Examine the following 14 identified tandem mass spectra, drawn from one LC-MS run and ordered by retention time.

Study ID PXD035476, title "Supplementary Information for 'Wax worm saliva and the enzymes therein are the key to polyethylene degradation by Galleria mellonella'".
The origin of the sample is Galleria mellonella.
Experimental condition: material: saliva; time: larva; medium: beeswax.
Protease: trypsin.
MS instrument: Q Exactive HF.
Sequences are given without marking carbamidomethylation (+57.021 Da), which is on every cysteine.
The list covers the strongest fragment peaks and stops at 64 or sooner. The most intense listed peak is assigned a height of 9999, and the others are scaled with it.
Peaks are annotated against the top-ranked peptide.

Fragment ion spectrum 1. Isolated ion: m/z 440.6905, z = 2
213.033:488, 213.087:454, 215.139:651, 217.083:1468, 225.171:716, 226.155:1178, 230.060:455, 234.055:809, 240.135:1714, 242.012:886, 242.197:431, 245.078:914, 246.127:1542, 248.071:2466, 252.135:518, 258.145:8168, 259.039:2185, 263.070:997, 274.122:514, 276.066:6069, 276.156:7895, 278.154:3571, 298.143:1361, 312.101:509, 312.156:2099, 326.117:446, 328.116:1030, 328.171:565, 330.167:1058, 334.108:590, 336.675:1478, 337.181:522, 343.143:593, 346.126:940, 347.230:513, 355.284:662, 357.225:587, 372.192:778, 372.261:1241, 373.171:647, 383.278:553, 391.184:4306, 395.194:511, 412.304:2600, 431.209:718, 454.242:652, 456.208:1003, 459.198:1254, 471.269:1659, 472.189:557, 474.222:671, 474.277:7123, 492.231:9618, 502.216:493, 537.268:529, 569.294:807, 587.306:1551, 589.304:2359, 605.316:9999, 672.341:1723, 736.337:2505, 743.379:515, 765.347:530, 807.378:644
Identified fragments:
276.156	y2 +EK
391.184	y3 +D
492.231	y4 +T
605.316	y5 +L
765.347	y6 +C
276.066	b2 +DC
258.145	y2-H2O
373.171	y3-H2O
474.222	y4-H2O
587.306	y5-H2O
472.189	b4-H2O
248.071	a2
215.139	int. LT
217.083	int. TD
245.078	int. DE
246.127	int. CL-CO
274.122	int. CL
312.156	int. LTD-H2O
328.116	int. TDE-H2O
330.167	int. LTD
346.126	int. TDE
Possible identities: {"DCLTDEK": "99%"}
Bond coverage: 5 of 6 | Precursor neutral mass: 879.366 Da
Probably mixed in: AAM(ox)DPVMK, charge 2, m/z 439.71; its peaks: y2 278.154, y4 474.277, y5 589.304, y6 736.337, y7 807.378

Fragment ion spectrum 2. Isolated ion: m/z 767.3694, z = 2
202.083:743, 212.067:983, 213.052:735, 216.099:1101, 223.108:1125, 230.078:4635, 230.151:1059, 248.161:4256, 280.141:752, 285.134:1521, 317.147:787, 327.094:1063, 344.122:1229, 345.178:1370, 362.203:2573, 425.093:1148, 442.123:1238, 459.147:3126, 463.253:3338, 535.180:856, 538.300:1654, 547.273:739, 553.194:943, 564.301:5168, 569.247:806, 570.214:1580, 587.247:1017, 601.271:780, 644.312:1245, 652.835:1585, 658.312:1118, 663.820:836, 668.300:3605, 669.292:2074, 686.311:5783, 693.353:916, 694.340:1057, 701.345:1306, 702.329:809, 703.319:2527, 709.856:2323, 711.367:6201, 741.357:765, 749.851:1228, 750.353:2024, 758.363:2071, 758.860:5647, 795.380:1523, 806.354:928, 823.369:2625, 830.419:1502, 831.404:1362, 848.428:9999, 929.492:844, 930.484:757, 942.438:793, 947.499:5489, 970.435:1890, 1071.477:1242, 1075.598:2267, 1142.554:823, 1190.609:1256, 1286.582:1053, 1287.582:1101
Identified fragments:
248.161	y2 +TK
362.203	y3 +N
463.253	y4 +T
564.301	y5 +T
711.367	y6 +F
848.428	y7 +H
947.499	y8 +V
1075.598	y9 +K
538.300	y9^2+
1190.609	y10 +D
652.835	y11^2+ +N
709.856	y12^2+ +N
230.078	b2 +DN
344.122	b3 +N
459.147	b4 +D
587.247	b5 +K
686.311	b6 +V
823.369	b7 +H
970.435	b8 +F
1071.477	b9 +T
1286.582	b11 +TN
230.151	y2-H2O
345.178	y3-NH3
547.273	y5-NH3
693.353	y6-H2O
694.340	y6-NH3
830.419	y7-H2O
831.404	y7-NH3
929.492	y8-H2O
644.312	y11-NH3^2+
701.345	y12-NH3^2+
212.067	b2-H2O
213.052	b2-NH3
327.094	b3-NH3
442.123	b4-NH3
570.214	b5-NH3
668.300	b6-H2O
669.292	b6-NH3
806.354	b7-NH3
202.083	a2
658.312	a6
795.380	a7
758.363	parent-H2O^2+
758.860	parent-NH3^2+
216.099	int. TN
285.134	int. HF
317.147	int. TTN
1287.582	b11 iso1
Possible identities: {"DNNDKVHFTTNTK": "99%"}
Bond coverage: 11 of 12 | Precursor neutral mass: 1532.724 Da

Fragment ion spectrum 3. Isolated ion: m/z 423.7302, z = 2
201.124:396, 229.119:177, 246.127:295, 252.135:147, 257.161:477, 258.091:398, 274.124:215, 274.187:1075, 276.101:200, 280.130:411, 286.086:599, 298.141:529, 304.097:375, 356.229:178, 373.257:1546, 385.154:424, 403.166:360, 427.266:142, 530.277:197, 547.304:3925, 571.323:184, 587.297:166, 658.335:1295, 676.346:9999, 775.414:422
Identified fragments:
274.187	y2 +VR
676.346	y6
775.414	y7 +V
257.161	y2-NH3
587.297	y5-H2O
658.335	y6-H2O
403.166	int. AMEA
Possible identities: {"AVAMEAVR": "90%"}
Bond coverage: 3 of 7 | Precursor neutral mass: 845.446 Da

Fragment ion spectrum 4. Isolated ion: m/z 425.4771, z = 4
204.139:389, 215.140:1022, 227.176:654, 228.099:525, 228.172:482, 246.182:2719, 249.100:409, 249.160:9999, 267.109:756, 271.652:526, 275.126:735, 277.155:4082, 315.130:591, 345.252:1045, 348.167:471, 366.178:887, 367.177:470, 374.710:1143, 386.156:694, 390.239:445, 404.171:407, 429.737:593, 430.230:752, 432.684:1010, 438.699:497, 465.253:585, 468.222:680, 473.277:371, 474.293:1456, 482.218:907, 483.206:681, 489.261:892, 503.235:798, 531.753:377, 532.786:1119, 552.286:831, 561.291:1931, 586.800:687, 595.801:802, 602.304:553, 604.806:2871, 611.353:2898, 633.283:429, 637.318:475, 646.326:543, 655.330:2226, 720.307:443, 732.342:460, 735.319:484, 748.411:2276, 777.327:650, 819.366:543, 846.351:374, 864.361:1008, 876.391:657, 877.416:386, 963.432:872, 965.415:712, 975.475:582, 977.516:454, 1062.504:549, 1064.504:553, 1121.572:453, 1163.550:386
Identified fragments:
246.182	y2 +VK
345.252	y3 +V
474.293	y4 +E
611.353	y5 +H
748.411	y6 +H
374.710	y6^2+
977.516	y8 +TQ
489.261	y8^2+
1121.572	y10 +GS
561.291	y10^2+
604.806	y11^2+ +S
655.330	y12^2+ +T
277.155	b2 +YL
390.239	b3 +L
228.172	y2-H2O
429.737	y7-H2O^2+
430.230	y7-NH3^2+
552.286	y10-H2O^2+
595.801	y11-H2O^2+
646.326	y12-H2O^2+
473.277	b4-H2O
249.160	a2
215.140	int. LT
227.176	int. LL
249.100	int. HE-H2O
267.109	int. HE
275.126	int. HH
348.167	int. HEV-H2O
366.178	int. HEV
386.156	int. HHE-H2O
404.171	int. HHE
503.235	int. HHEV
Possible identities: {"YLLTSGSTQHHEVVK": "99%"}
Bond coverage: 10 of 14 | Precursor neutral mass: 1697.879 Da

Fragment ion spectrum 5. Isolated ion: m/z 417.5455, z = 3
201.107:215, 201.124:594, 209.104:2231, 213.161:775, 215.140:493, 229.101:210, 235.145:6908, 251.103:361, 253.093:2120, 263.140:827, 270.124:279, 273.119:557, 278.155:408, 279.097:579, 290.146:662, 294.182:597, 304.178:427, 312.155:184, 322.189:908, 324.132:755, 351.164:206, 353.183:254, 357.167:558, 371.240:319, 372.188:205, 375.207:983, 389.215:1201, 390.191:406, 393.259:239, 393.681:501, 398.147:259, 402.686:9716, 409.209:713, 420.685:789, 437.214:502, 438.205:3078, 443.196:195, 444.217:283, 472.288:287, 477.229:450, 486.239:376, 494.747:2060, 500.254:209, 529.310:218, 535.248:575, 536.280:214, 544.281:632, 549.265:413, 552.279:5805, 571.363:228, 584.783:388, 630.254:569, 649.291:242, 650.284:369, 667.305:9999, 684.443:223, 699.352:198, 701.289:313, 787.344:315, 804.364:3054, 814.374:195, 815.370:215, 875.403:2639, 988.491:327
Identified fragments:
290.146	y2 +DR
389.215	y3 +V
552.279	y4 +Y
667.305	y5 +D
804.364	y6 +H
402.686	y6^2+
875.403	y7 +A
438.205	y7^2+
988.491	y8 +L
494.747	y8^2+
544.281	y9^2+ +V
263.140	b2 +YV
699.352	b6
273.119	y2-NH3
372.188	y3-NH3
535.248	y4-NH3
649.291	y5-H2O
650.284	y5-NH3
787.344	y6-NH3
393.681	y6-H2O^2+
235.145	a2
209.104	int. AH
213.161	int. VL
251.103	int. DY-CO
253.093	int. HD
279.097	int. DY
322.189	int. LAH
324.132	int. AHD
437.214	int. LAHD
Possible identities: {"YVLAHDYVDR": "99%"}
Bond coverage: 8 of 9 | Precursor neutral mass: 1249.615 Da

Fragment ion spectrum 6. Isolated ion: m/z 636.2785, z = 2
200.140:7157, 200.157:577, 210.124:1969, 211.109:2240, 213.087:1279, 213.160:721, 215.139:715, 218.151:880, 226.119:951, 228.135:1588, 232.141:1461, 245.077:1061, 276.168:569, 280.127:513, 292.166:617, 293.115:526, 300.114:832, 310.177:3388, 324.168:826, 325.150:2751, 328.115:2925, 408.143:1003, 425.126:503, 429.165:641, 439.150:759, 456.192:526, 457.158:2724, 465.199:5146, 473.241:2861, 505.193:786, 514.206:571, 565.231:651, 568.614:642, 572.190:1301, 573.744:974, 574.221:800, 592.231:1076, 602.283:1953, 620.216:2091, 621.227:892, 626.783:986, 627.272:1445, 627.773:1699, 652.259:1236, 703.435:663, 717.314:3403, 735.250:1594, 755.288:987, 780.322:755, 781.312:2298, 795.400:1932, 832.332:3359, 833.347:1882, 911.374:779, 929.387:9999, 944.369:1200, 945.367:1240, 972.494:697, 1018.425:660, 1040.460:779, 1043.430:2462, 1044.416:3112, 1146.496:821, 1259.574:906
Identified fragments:
310.177	y2 +YK
473.241	y3 +Y
602.283	y4 +E
717.314	y5 +D
832.332	y6 +D
929.387	y7 +P
465.199	y7^2+
1044.416	y8 +D
228.135	b2 +QV
292.166	y2-H2O
911.374	y7-H2O
456.192	y7-H2O^2+
210.124	b2-H2O
211.109	b2-NH3
325.150	b3-H2O
652.259	b6-H2O
944.369	b8-H2O
200.140	a2
627.272	parent-H2O^2+
213.087	int. DP
245.077	int. DE
293.115	int. EY
328.115	int. DPD
408.143	int. DEY
457.158	int. PDDE
627.773	parent-H2O^2+ iso1
945.367	b8-H2O iso1
Possible identities: {"QVDPDDEYYK": "99%"}
Bond coverage: 7 of 9 | Precursor neutral mass: 1270.542 Da

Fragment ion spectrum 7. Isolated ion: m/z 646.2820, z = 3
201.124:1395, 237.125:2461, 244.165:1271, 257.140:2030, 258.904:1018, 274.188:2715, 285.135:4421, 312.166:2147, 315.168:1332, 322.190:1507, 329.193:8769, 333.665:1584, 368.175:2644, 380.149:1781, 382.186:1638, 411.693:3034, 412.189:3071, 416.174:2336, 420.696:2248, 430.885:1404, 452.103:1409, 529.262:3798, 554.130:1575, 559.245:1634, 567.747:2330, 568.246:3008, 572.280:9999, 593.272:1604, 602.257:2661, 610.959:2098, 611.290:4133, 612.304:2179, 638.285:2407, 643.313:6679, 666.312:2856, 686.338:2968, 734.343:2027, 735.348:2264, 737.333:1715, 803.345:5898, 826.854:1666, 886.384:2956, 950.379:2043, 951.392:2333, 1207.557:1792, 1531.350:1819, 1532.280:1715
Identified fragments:
329.193	y3 +PGR
572.280	y6 +GGE
643.313	y7 +A
803.345	y8 +C
950.379	y9 +M(ox)
826.854	y15^2+
285.135	b2 +HF
416.174	b3 +M
529.262	b4 +L
666.312	b5 +H
333.665	b5^2+
420.696	b7^2+ +SS
567.747	b9^2+ +FM(ox)
312.166	y3-NH3
886.384	y9-CH4SO
735.348	b6-H2O
368.175	b6-H2O^2+
411.693	b7-H2O^2+
257.140	a2
568.246	b9^2+ iso1
Possible identities: {"HFMLHSSFM(ox)CAGGEPGR": "99%"}
Bond coverage: 10 of 16 | Precursor neutral mass: 1935.824 Da

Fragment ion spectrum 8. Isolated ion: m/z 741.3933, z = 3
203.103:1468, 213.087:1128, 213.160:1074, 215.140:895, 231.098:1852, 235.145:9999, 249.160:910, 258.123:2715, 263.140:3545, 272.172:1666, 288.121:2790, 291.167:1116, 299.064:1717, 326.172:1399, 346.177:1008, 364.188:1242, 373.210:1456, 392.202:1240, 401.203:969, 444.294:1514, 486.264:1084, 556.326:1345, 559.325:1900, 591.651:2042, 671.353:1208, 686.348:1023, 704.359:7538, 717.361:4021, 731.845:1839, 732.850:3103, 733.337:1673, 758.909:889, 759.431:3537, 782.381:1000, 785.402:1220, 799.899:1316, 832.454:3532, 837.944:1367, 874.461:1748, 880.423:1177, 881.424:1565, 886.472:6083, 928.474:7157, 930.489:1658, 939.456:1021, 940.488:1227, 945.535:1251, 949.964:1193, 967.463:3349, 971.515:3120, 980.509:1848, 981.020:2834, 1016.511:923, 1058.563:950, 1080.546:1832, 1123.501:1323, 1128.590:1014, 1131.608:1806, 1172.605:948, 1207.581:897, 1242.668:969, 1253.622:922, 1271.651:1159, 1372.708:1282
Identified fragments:
291.167	y3 +SGK
704.359	y7
832.454	y8 +K
945.535	y9 +L
1131.608	y10 +W
758.909	y14^2+
837.944	y16^2+ +SA
886.472	y17^2+ +P
980.509	y19^2+ +TS
263.140	b2 +YV
364.188	b3 +T
686.348	y7-H2O
971.515	y19-H2O^2+
346.177	b3-H2O
235.145	a2
556.326	int. QWLK
Possible identities: {"YVTSPSASGLQWLKPSQTSGK": "90%"}
Bond coverage: 10 of 20 | Precursor neutral mass: 2221.158 Da

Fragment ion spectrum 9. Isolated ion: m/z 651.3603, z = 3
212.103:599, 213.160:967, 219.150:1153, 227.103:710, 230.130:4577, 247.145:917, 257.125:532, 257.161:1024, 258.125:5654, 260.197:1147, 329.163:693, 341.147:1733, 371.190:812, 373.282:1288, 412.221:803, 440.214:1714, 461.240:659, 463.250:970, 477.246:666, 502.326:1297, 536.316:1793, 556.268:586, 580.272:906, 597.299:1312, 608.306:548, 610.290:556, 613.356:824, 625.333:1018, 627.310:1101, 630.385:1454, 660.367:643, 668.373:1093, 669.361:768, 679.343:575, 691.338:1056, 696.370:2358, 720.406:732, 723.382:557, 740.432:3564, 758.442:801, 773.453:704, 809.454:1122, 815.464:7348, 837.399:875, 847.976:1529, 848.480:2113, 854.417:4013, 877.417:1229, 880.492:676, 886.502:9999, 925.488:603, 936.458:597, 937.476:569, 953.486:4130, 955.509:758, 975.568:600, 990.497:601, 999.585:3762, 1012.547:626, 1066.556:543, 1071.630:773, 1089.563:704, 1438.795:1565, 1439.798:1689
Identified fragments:
260.197	y2 +LK
373.282	y3 +L
502.326	y4 +E
630.385	y5 +Q
758.442	y6 +Q
815.464	y7 +G
886.502	y8 +A
999.585	y9 +L
1438.795	y13
847.976	y16^2+ +AGK
258.125	b2 +AW
329.163	b3 +A
854.417	b8
953.486	b9 +V
477.246	b9^2+
613.356	y5-NH3
740.432	y6-H2O
837.399	b8-NH3
936.458	b9-NH3
230.130	a2
925.488	a9
213.160	int. VL
227.103	int. PE
257.125	int. QQ
257.161	int. AGK
341.147	int. PEN
371.190	int. QEL
412.221	int. GKPE
440.214	int. PENV
848.480	y16^2+ iso1
1439.798	y13 iso1
Possible identities: {"AWAGKPENVLAGQQELLK": "99%"}
Bond coverage: 12 of 17 | Precursor neutral mass: 1951.059 Da

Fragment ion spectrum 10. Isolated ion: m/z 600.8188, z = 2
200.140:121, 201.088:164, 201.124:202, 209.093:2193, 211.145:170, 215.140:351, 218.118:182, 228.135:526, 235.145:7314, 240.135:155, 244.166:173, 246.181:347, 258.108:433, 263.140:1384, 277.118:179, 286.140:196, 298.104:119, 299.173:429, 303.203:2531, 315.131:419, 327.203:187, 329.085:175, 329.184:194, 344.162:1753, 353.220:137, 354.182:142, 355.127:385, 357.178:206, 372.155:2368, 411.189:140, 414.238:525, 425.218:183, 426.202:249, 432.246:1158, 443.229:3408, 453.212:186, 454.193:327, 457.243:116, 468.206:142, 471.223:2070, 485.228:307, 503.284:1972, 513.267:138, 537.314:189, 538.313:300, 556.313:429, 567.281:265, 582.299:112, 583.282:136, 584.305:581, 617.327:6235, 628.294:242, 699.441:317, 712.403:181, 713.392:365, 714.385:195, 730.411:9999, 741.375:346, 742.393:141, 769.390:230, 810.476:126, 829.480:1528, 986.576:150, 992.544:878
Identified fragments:
246.181	y2 +VK
303.203	y3 +G
432.246	y4 +E
503.284	y5 +A
617.327	y6 +N
730.411	y7 +I
829.480	y8 +V
992.544	y9 +Y
209.093	b2 +(pyro)-QP
372.155	b3 +Y
471.223	b4 +V
584.305	b5 +I
769.390	b7 +NA
414.238	y4-H2O
712.403	y7-H2O
355.127	b3-NH3
453.212	b4-H2O
454.193	b4-NH3
567.281	b5-NH3
344.162	a3
443.229	a4
556.313	a5
200.140	int. IN-CO
201.088	int. AE
228.135	int. IN
235.145	int. YV-CO
258.108	int. AEG
263.140	int. YV
286.140	int. EGV
299.173	int. INA
315.131	int. NAE
327.203	int. VIN
357.178	int. AEGV
Possible identities: {"(pyro)-QPYVINAEGVK": "99%"}
Bond coverage: 8 of 10 | Precursor neutral mass: 1199.623 Da

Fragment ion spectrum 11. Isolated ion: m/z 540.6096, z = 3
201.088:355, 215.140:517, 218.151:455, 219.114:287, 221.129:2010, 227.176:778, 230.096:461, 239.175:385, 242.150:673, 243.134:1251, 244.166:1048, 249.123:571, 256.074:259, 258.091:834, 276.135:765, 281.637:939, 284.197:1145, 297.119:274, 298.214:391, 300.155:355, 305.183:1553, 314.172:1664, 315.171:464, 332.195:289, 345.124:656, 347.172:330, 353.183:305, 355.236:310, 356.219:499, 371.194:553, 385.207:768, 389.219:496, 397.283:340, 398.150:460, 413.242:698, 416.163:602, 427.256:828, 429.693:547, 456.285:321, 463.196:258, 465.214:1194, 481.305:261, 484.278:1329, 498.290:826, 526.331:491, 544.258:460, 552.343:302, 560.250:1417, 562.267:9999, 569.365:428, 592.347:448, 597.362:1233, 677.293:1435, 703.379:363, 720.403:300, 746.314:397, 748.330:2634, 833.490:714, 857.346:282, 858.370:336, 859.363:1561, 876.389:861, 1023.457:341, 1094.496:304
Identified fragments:
218.151	y2 +AK
305.183	y3 +S
465.214	y4 +C
562.267	y5 +P
281.637	y5^2+
677.293	y6 +D
748.330	y7 +A
876.389	y8 +Q
1023.457	y9 +F
1094.496	y10 +A
284.197	b3 +VAI
397.283	b4 +L
597.362	b6 +EA
544.258	y5-H2O
859.363	y8-NH3
429.693	y8-H2O^2+
569.365	a6
201.088	int. EA
215.140	int. LE-CO
219.114	int. AF
227.176	int. IL
230.096	int. PC-CO
243.134	int. LE
258.091	int. PC
276.135	int. FQ
298.214	int. AIL
314.172	int. LEA
345.124	int. PCS
347.172	int. AFQ
356.219	int. ILE
416.163	int. PCSA
427.256	int. AILE
Possible identities: {"VAILEAFQADPCSAK": "99%"}
Bond coverage: 11 of 14 | Precursor neutral mass: 1618.807 Da

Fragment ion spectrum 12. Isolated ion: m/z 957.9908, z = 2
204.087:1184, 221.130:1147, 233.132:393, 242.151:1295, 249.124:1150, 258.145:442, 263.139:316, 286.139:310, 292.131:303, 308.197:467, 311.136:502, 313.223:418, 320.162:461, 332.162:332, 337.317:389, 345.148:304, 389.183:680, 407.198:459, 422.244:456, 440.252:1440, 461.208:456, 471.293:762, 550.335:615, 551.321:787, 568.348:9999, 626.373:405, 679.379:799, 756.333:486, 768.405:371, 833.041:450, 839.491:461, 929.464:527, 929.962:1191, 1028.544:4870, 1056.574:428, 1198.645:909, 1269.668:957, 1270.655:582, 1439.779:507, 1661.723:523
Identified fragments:
471.293	y4
568.348	y5 +P
1028.544	y9
1198.645	y11 +GI
249.124	b2 +TF
320.162	b3 +A
407.198	b4 +S
551.321	y5-NH3
679.379	y6-H2O
389.183	b4-H2O
756.333	b7-H2O
221.130	a2
308.197	int. PPI
332.162	int. PYA
422.244	int. PPIN
Possible identities: {"TFASFYGIPYAEPPINK": "90%"}
Bond coverage: 7 of 16 | Precursor neutral mass: 1913.967 Da

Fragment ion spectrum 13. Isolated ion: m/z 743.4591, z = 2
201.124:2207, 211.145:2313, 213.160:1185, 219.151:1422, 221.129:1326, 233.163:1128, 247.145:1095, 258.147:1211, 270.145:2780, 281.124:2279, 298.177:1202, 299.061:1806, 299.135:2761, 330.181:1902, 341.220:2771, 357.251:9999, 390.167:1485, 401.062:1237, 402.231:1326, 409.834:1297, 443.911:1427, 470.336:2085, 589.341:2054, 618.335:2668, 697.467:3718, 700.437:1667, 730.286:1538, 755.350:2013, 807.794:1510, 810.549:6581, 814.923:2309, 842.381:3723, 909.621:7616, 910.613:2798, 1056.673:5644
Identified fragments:
357.251	y3 +PIK
470.336	y4 +L
697.467	y6 +VQ
810.549	y7 +I
909.621	y8 +V
1056.673	y9 +F
299.135	b4-H2O
201.124	int. SL
211.145	int. LP
213.160	int. VI
219.151	int. FV-CO
247.145	int. FV
341.220	int. IVQ
Possible identities: {"AASSLFVIVQLPIK": "90%"}
Bond coverage: 6 of 13 | Precursor neutral mass: 1484.904 Da

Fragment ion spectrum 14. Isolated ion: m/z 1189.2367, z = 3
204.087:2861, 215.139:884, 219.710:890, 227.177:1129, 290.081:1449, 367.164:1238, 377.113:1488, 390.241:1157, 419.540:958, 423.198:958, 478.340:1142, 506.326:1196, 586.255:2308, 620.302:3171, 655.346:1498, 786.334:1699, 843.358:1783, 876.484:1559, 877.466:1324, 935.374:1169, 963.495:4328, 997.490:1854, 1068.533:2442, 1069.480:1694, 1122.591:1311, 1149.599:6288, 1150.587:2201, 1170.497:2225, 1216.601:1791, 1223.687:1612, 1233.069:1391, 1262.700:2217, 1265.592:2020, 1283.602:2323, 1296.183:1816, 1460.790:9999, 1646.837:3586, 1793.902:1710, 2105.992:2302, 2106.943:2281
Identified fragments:
876.484	y8
963.495	y9 +S
1149.599	y11 +SV
1262.700	y12 +L
1460.790	y14 +PT
1646.837	y16 +GE
1793.902	y17 +F
423.198	b4
586.255	b5 +Y
786.334	b7 +EA
843.358	b8 +G
1069.480	b10 +PE
1170.497	b11 +T
1283.602	b12 +I
1265.592	b12-H2O
215.139	int. TI
290.081	int. CE
377.113	int. SCE
Possible identities: {"GVEHYEAGPETISCEIFGEPTLSVSSTLEDALK": "90%"}
Bond coverage: 14 of 32 | Precursor neutral mass: 3564.688 Da